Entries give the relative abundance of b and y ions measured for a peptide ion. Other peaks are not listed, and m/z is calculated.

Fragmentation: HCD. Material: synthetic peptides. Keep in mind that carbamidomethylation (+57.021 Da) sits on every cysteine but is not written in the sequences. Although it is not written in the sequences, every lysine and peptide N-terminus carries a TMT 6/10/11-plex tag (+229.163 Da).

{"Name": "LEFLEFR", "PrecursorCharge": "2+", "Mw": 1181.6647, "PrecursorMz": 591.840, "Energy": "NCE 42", "mzs": [175.119, 322.187, 343.254, 451.230, 472.297, 564.314, 619.365, 711.382, 732.449, 840.425, 861.492], "intensities": [59, 100, 20, 4, 53, 4, 59, 13, 26, 8, 21], "assignment": ["y1", "y2", "b1", "y3", "b2", "y4", "b3", "y5", "b4", "y6", "b5"]}

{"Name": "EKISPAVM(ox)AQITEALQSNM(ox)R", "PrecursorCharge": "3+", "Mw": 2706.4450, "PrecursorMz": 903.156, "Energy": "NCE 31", "mzs": [175.119, 322.154, 358.739, 359.213, 415.281, 436.197, 458.797, 507.323, 523.229, 542.842, 592.376, 651.288, 653.825, 665.894, 701.412, 716.471, 764.372, 765.442, 821.984, 829.555, 835.409, 872.508, 896.440, 916.587, 937.029, 964.452, 972.547, 1029.089, 1065.499, 1084.677, 1093.119, 1136.635, 1178.583, 1183.745, 1267.174, 1306.642, 1330.781, 1377.679, 1401.818, 1524.714, 1529.876], "intensities": [4, 2, 2, 3, 6, 4, 18, 1, 17, 37, 61, 19, 1, 62, 52, 2, 18, 100, 51, 8, 24, 17, 3, 16, 16, 21, 20, 8, 69, 11, 4, 2, 31, 20, 2, 13, 6, 13, 6, 3, 2], "assignment": ["y1", "y2", "b2++", "b1", "b3++", "y3", "b4++", "b5++", "y4", "b6++", "b7++", "y5", "y11++", "b8++", "b9++", "b2", "y6", "b10++", "b11++", "b3", "y7", "b12++", "y16++", "b4", "b13++", "y8", "b14++", "b15++", "y9", "b6", "b16++", "b17++", "y10", "b7", "b19++", "y11", "b8", "y12", "b9", "y13", "b10"]}

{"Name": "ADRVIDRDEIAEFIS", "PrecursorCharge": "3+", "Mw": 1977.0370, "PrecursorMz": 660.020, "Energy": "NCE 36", "mzs": [106.050, 219.134, 286.671, 301.207, 416.234, 450.261, 528.312, 585.825, 650.346, 706.888, 742.407, 781.912, 806.928, 880.462, 899.515, 1079.537], "intensities": [7, 11, 6, 1, 11, 15, 4, 18, 8, 5, 12, 2, 100, 40, 7, 2], "assignment": ["y1", "y2", "b3++", "b1", "b2", "b6++", "b7++", "b8++", "b9++", "b10++", "b11++", "y13++", "b12++", "b13++", "b6", "y9"]}

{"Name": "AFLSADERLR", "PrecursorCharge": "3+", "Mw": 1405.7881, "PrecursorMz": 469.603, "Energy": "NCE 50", "mzs": [175.119, 222.656, 287.177, 288.203, 301.207, 444.304, 448.276, 561.360, 573.347, 648.392, 834.456], "intensities": [61, 10, 18, 38, 100, 1, 56, 10, 3, 4, 1], "assignment": ["y1", "y3++", "y4++", "y2", "b1", "y3", "b2", "b3", "y4", "b4", "b6"]}